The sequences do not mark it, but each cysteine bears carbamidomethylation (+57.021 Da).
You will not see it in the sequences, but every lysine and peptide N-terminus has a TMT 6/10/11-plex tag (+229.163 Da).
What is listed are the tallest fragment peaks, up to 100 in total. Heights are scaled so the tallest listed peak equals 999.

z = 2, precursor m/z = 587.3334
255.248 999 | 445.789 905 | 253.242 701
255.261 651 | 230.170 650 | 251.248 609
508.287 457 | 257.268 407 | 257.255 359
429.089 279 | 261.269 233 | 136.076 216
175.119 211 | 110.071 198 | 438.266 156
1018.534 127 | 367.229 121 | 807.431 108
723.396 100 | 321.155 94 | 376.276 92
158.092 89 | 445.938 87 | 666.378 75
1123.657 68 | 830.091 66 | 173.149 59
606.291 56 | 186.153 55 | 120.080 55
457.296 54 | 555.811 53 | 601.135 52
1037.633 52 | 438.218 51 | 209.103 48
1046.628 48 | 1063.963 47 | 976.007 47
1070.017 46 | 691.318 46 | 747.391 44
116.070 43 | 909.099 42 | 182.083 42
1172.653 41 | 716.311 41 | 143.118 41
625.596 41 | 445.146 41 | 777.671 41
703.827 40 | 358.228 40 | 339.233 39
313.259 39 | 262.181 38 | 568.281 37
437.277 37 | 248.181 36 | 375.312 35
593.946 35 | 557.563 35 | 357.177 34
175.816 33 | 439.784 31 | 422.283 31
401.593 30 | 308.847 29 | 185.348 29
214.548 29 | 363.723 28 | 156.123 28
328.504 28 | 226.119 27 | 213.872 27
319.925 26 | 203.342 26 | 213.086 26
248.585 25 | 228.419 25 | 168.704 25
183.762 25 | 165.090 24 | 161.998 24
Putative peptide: HAIDGLYR (high)
Molecular formula: C50[13C]4H85N14[15N]O14; Precursor error: +1.5 ppm; Bond coverage: 5 of 7; Organism: Cyprinodon variegatus; Measured neutral mass: 1172.652 Da; Residues whose order the peaks leave open: I3-D4, L6-Y7
Peak assignments: cleaved tag at 230.170, y4 at 508.287, imm(Y) at 136.076, y1 at 175.119, imm(H) at 110.071, b2 at 438.266, b1 at 367.229, y7 at 807.431, b5 at 723.396, y2-NH3 at 321.155, y1-NH3 at 158.092, b4 at 666.378, y5-NH3 at 606.291, a1 at 339.233

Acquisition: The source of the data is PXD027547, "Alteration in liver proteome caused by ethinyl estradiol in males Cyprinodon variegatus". The specimen is from Cyprinodon variegatus. The sample: run type: fraction series; material: liver; sex: male; TMT mix: 5 ethinyl estradiol 100 ng/L pools and 5 solvent control (DMSO) pools; time: 7 days exposure. The digesting enzyme was trypsin. The instrument used was LTQ Orbitrap Elite.